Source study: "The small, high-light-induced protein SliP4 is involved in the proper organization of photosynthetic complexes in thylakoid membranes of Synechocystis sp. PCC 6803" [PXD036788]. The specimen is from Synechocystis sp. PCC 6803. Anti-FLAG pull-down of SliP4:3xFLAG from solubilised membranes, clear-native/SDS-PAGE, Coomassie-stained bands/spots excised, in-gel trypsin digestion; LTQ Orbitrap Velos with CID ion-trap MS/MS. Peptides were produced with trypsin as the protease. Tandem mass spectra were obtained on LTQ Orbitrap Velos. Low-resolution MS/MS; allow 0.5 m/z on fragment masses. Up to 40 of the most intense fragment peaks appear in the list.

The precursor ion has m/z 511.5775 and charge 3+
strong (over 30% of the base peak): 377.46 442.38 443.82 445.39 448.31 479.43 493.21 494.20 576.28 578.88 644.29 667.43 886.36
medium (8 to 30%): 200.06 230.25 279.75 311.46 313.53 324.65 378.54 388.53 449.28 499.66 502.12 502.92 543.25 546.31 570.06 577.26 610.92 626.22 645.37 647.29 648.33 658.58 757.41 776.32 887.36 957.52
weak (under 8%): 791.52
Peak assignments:
448.31 → y4
576.28 → y5
647.29 → y6
776.32 → y7
388.53 → y7^2+
445.39 → y8^2+
546.31 → y10^2+
610.92 → y11^2+
667.43 → y12^2+
200.06 → b2
442.38 → b4
644.29 → b6
757.41 → b7
886.36 → b8
443.82 → b8^2+
957.52 → b9
479.43 → b9^2+
543.25 → b10^2+
578.88 → b11^2+
626.22 → b6-H2O
449.28 → y4 13C
577.26 → y5 13C
645.37 → b6 13C
648.33 → y6 13C
887.36 → b8 13C
Possible peptides:
1. AQLEN[+0.9840]SLEAQASDR: 0.95
Modified residues: deamidation on N5 | Molecular formula: C61H101N19O27 | Theoretical neutral mass: 1531.7114 Da | Bond coverage: 9 of 13 | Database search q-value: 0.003 | Neutral mass: 1531.711 Da